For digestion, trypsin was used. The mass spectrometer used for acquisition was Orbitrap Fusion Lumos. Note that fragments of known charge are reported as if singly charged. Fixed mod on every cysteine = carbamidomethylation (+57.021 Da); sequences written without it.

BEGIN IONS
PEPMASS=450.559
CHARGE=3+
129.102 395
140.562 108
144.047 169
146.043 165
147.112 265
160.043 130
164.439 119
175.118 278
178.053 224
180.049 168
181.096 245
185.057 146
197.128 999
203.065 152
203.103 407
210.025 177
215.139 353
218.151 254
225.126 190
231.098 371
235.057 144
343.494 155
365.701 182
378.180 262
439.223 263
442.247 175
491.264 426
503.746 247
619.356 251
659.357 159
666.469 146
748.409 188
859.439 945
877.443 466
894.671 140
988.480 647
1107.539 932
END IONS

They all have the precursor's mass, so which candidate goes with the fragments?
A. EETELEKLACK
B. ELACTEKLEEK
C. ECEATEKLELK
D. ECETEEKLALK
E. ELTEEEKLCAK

Option E.

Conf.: 0.99
Fragment matches:
y1 +K 147.112
y2 +A 218.151
y3 +C 378.180
y4 +L 491.264
y5 +K 619.356
y6 +E 748.409
y7 +E 877.443
y7²⁺ 439.223
y8²⁺ +E 503.746
y9 +T 1107.539
y1-H2O 129.102
y6-H2O²⁺ 365.701
y7-H2O 859.439
y8-H2O 988.480
b2-H2O 225.126
a2 215.139
TE-CO internal 203.103
TE internal 231.098